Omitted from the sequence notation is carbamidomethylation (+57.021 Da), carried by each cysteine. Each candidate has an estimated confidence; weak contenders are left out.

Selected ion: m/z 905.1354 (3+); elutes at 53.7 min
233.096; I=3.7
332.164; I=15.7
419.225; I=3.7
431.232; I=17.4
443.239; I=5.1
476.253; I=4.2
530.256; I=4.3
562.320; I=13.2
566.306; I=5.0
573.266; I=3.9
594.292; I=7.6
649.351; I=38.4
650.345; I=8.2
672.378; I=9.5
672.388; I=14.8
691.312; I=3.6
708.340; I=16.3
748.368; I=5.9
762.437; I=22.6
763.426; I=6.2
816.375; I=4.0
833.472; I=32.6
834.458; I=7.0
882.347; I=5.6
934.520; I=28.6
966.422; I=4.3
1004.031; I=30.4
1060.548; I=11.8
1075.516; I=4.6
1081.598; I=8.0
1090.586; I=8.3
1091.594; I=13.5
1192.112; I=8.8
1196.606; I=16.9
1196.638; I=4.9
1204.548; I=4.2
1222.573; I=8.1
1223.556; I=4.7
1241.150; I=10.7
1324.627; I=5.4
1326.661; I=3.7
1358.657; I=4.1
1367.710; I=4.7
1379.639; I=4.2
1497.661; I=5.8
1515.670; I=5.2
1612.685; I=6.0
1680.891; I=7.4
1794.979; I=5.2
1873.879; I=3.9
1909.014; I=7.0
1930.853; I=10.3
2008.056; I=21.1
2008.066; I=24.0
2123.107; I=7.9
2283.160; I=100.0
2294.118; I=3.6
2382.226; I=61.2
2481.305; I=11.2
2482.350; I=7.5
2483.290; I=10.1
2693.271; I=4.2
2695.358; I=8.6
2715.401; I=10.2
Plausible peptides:
- TMVVYNPDITNYIVRFDPNWKK (90%)
Theoretical neutral mass: 2712.3734 Da
Explained intensity: 40%
Observed mass: 2712.384 Da
Order not fixed by the main ion series: T1-M2, D8-I9, T10-V14, R15-D17, P18-K22
Annotated peaks:
- b2, 233.096
- b3, 332.164
- b4, 431.232
- int VVYN, 476.253
- a5, 566.306
- b5, 594.292
- y5, 672.388
- b6-NH3, 691.312
- b6, 708.340
- y17(2+), 1060.548
- y8, 1090.586
- y20(2+), 1241.150
- y13, 1680.891
- y15, 1909.014
- y18, 2283.160
- y19, 2382.226
- y20, 2481.305
Looks chimeric with: FGTINNTSTGTAGYEDFTAISTNVTK [z=3] - y5 562.320, y6 649.351, b7 748.368, y7 762.437, y8 833.472, y9 934.520, y10 1081.598, b13 1222.573

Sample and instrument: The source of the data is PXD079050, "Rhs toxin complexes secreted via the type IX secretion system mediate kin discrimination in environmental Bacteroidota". The sample is from Chryseobacterium nematophagum. The sample: material: culture supernatant (secreted proteins); genotype: wild type; time: overnight culture; extract: TCA precipitation. The peptides come from proteins digested with trypsin. Acquired on timsTOF HT.